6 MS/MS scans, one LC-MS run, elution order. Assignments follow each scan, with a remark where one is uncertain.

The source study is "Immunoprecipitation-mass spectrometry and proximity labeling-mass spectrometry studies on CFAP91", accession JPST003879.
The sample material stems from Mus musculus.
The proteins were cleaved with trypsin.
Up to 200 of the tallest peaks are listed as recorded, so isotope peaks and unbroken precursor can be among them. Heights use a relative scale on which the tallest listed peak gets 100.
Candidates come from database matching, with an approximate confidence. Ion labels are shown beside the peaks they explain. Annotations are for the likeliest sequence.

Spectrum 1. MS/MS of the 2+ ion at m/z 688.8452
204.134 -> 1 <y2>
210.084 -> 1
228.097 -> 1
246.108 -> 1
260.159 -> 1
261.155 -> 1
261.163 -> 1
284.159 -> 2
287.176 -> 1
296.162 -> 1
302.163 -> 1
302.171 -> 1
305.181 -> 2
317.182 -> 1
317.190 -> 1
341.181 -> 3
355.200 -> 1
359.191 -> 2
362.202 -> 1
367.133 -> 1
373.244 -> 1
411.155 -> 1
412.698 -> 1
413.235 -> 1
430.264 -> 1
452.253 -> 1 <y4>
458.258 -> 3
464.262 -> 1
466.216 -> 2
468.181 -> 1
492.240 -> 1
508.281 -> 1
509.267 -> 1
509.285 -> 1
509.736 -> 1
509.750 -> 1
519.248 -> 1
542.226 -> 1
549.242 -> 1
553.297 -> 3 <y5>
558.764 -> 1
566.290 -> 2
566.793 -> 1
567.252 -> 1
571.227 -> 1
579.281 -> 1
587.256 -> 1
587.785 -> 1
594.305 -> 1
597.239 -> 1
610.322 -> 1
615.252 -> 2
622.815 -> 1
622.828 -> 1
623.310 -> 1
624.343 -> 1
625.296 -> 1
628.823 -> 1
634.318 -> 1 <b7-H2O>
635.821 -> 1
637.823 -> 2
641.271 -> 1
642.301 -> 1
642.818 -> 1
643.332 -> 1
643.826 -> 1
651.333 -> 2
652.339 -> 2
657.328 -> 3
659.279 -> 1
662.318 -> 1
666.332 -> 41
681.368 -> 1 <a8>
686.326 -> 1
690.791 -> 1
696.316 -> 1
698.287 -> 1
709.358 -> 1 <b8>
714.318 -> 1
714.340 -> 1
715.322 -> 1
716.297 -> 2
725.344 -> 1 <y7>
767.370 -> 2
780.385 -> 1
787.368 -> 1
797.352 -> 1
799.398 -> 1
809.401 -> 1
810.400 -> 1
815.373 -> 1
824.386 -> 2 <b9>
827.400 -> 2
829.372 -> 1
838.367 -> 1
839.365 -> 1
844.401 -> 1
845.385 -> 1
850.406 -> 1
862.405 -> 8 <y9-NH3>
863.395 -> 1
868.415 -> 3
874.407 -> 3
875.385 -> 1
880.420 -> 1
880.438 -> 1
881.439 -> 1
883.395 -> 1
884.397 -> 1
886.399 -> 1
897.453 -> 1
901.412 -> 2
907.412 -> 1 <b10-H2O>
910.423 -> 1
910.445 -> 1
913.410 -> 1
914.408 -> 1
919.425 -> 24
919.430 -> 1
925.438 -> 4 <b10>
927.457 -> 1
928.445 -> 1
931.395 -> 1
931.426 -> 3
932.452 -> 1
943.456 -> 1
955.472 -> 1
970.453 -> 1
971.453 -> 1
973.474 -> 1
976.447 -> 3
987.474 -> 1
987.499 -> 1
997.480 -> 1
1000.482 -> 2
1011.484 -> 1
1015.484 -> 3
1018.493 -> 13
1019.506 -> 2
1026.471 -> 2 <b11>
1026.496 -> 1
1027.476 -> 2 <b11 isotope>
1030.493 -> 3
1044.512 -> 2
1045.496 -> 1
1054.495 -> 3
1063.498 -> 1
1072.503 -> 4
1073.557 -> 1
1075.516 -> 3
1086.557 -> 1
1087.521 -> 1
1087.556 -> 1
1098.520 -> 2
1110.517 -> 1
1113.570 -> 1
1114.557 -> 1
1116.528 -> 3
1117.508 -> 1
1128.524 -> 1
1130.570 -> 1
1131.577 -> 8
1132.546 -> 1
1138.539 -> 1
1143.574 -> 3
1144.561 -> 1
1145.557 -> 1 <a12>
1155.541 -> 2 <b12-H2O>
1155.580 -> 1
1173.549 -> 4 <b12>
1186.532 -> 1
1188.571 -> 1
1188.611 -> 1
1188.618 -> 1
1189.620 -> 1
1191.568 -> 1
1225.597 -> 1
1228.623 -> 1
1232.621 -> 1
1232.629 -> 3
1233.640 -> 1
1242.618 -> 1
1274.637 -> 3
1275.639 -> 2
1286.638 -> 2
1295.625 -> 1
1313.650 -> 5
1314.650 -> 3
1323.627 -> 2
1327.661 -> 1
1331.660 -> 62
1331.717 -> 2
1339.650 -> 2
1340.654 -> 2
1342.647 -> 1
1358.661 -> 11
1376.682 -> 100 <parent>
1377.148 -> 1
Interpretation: AQVAQPGGDTTFGK - very low

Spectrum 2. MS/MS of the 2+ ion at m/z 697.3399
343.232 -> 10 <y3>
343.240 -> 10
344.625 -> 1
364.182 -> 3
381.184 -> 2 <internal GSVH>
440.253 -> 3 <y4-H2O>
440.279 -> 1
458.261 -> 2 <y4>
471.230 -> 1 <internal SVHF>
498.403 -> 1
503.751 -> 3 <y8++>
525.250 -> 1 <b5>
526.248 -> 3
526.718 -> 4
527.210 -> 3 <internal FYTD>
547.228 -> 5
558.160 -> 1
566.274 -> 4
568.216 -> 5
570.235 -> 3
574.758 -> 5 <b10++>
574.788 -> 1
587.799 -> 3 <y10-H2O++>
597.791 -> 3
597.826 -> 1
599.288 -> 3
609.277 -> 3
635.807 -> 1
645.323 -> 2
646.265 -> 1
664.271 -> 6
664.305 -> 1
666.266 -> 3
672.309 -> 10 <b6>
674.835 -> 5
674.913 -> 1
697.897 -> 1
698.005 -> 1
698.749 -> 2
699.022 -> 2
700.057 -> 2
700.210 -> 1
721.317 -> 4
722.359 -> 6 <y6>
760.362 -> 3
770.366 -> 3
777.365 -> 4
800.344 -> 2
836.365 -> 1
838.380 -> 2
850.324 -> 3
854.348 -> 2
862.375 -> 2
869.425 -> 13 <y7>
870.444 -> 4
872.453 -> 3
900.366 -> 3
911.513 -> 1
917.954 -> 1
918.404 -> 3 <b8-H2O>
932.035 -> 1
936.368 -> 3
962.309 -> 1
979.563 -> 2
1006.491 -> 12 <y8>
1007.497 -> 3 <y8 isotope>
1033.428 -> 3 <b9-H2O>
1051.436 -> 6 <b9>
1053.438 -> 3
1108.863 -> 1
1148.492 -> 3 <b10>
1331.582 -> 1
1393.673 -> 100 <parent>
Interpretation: [Carbamidomethyl]-SGSVHFYTDPVK - medium

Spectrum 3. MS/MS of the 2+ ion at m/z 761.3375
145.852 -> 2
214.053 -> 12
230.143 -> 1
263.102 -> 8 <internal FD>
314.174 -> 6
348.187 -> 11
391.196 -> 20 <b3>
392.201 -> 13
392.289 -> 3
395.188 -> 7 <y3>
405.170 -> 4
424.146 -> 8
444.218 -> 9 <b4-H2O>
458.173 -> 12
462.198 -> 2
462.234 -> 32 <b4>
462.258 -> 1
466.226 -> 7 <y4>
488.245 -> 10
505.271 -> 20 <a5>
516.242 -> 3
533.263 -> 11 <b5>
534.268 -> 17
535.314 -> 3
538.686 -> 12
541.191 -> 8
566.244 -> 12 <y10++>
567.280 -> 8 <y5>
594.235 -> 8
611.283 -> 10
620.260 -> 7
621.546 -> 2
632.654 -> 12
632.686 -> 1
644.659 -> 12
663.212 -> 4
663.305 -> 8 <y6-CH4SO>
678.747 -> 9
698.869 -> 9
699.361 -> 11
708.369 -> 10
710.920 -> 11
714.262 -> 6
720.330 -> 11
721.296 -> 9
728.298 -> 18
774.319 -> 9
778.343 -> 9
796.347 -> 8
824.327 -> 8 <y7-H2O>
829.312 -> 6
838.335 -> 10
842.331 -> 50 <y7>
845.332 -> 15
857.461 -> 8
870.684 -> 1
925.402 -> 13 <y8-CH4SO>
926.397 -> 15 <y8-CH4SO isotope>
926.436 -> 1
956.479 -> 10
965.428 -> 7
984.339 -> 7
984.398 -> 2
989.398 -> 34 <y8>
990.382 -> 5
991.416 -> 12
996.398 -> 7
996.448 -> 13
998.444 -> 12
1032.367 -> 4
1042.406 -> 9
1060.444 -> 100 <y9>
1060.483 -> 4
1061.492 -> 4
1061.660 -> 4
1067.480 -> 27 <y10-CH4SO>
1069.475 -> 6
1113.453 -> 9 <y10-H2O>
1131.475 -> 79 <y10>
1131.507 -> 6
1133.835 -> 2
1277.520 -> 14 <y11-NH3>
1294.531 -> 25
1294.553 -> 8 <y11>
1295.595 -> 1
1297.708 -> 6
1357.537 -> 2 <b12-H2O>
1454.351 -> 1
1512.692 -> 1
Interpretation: [Carbamidomethyl]-GLYAAFDC[Carbamidomethyl]TATM[Oxidation]K - medium

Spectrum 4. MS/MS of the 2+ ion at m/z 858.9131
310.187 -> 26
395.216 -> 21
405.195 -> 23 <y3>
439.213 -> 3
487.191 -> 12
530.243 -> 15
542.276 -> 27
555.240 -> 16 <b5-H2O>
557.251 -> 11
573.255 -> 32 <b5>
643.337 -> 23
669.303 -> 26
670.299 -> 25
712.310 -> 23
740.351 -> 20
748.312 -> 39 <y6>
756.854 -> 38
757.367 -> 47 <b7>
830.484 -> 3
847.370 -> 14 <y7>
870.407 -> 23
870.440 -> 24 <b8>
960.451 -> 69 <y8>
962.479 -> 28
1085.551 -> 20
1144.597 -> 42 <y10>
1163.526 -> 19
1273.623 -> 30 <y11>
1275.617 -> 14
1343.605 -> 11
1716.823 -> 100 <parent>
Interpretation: GLTD[Carbamidomethyl]ELALVDNNEEK - very low; or [Carbamidomethyl]-GLTDELALVDNNEEK - very low

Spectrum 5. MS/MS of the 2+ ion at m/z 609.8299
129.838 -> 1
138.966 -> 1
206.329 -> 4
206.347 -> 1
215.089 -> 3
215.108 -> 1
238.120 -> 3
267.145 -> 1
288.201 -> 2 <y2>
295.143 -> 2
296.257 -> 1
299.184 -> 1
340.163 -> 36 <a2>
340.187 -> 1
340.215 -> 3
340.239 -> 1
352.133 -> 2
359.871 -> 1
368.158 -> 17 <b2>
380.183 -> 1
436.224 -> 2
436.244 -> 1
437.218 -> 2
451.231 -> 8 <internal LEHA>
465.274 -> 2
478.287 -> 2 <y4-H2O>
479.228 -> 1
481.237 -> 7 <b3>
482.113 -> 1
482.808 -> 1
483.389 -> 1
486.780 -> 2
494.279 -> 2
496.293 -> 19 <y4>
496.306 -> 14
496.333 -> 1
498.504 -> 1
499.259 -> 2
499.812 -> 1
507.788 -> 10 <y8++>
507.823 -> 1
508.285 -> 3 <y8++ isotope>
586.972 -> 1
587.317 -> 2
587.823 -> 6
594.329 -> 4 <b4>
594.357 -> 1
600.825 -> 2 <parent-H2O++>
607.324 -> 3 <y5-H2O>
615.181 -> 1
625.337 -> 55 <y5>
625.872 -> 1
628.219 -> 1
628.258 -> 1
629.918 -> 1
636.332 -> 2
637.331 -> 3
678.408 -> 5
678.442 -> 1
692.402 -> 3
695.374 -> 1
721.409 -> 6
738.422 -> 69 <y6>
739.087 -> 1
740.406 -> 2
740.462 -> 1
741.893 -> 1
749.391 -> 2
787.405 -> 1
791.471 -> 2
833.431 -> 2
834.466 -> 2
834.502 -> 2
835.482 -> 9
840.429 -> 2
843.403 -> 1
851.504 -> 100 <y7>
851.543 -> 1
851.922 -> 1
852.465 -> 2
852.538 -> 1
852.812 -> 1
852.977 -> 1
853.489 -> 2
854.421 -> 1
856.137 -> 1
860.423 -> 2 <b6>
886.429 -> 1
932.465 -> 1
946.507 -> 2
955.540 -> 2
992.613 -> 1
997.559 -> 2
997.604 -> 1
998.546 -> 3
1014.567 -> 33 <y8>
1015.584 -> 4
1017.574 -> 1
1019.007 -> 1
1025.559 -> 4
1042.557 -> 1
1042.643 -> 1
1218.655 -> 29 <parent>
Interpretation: [Carbamidomethyl]-FYLLEHAIR - medium

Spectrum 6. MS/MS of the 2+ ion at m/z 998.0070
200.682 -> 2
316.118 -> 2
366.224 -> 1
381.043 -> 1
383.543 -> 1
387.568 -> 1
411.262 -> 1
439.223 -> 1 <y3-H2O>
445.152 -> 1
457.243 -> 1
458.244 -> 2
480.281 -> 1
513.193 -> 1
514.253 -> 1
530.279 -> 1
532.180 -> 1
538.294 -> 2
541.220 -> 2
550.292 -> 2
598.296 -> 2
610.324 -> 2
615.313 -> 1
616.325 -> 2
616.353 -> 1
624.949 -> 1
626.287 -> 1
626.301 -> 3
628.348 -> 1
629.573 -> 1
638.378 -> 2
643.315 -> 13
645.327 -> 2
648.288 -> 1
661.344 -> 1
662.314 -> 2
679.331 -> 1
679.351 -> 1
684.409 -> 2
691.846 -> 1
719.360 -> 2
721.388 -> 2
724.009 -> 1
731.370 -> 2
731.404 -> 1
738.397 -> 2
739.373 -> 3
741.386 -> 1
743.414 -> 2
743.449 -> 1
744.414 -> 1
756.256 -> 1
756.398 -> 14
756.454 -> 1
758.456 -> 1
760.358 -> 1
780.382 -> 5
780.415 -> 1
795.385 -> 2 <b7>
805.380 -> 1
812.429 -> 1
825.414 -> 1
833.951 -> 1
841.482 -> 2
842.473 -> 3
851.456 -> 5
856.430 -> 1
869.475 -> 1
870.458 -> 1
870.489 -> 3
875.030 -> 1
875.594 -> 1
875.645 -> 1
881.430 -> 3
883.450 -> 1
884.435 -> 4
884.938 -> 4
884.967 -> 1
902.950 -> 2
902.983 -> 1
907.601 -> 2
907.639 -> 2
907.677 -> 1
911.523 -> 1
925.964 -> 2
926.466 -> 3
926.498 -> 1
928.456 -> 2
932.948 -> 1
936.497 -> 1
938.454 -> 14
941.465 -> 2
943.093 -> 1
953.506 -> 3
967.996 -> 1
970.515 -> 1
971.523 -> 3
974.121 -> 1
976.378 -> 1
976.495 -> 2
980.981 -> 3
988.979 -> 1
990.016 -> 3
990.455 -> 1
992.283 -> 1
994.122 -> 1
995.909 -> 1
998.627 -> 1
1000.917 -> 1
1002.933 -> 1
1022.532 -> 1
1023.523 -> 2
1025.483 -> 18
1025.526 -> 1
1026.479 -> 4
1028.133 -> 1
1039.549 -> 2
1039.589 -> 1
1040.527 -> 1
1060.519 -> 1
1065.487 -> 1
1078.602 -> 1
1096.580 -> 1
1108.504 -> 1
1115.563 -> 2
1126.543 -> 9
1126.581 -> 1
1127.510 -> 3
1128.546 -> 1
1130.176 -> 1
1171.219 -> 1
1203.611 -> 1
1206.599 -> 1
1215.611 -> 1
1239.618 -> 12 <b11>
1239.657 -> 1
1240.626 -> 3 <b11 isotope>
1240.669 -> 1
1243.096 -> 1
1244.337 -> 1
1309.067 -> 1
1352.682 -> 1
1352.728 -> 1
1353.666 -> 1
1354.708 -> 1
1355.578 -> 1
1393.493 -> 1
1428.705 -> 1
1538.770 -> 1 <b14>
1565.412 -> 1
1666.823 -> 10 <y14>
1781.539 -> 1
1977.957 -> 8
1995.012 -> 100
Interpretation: [Carbamidomethyl]-IASITDHLIAM[Oxidation]LADYFK - very low